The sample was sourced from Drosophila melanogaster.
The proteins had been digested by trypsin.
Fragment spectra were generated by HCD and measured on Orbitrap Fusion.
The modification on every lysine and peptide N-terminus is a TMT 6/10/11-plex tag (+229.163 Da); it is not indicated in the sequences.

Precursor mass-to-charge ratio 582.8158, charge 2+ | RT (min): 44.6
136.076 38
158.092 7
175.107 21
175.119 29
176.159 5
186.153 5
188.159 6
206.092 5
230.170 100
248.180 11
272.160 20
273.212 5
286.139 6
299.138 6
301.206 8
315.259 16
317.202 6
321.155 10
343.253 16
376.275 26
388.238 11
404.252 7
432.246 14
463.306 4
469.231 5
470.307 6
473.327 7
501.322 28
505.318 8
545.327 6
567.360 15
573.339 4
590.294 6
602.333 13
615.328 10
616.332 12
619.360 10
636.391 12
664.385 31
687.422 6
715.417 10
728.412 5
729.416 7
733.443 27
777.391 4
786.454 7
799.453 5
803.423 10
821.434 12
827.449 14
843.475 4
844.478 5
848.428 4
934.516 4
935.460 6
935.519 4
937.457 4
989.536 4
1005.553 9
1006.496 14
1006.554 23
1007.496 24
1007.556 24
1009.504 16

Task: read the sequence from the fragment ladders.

Precursor neutral mass is 1163.617 Da (m/z 582.8158, charge state 2+).

From the C-terminus, the y series, with water plus one proton (19.018) as its origin:
y1 175.119: +156.101 = R
y(n) 777.391: +602.272 = a stretch of undetermined residues
y(n) 848.428: +71.037 = A
Step from the final y ion to the whole peptide (MH+): 316.20 = S with the terminal +229.16

Starting from a proton (1.007), the b series reads from the N-terminus:
b1 317.202: +316.195 = S with the terminal +229.16
b2 388.238: +71.036 = A
b3 501.322: +113.084 = L/I
b4 664.385: +163.063 = Y
b5 827.449: +163.064 = Y
Subtract the last b ion from the whole peptide (MH+, less water): 319.16 = maybe R + Y; order not shown

Joining the ladders at b 827.449 and y 175.119: 163.06 = Y

With a calculated mass of 1163.618 Da, SALYYYR is the matched peptide. These steps cannot tell L from I.

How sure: confident
Peak annotations: y(1) (175.119), y(5) (777.391), y(6) (848.428), b(1) (317.202), b(2) (388.238), b(3) (501.322), b(4) (664.385), b(5) (827.449), y(1)-NH3 (158.092), y(2)-NH3 (321.155), a(3) (473.327), a(4) (636.391), a(5) (799.453), imm Y (136.076), intact tag (230.170)